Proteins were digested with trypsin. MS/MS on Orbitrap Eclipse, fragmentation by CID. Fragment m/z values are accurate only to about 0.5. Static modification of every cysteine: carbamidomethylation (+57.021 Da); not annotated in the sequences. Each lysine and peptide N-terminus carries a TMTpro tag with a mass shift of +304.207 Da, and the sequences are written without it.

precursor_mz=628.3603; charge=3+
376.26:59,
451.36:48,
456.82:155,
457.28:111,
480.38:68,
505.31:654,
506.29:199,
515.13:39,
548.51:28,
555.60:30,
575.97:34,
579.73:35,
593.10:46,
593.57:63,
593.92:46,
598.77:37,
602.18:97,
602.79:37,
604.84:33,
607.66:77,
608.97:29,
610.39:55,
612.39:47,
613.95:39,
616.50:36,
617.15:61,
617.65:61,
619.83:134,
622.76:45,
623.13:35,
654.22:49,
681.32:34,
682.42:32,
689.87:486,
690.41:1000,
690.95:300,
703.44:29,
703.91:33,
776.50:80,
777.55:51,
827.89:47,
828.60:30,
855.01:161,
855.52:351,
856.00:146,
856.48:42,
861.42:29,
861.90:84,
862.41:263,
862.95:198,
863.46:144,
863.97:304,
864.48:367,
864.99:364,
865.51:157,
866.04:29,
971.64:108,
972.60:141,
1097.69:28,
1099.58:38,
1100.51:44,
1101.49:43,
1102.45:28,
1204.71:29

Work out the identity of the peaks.
- 971.64: y9
- 593.10: y11²⁺ +GR
- 689.87: y13²⁺ +PP
- 376.26: b1 +A
- 602.18: b3 +EP
- 456.82: b6²⁺ +PGR
- 703.44: b11²⁺
- 855.01: b14²⁺ +STD
- 505.31: b2 or b7²⁺

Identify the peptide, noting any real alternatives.
AEPPGRPVVVVSTDR
Confidence in the match: confident, 98%

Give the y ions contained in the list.
y9, y11 and y13.

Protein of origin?
RNA-binding protein (KY5_2122c, A0A291Q5R7), residues 409 to 423.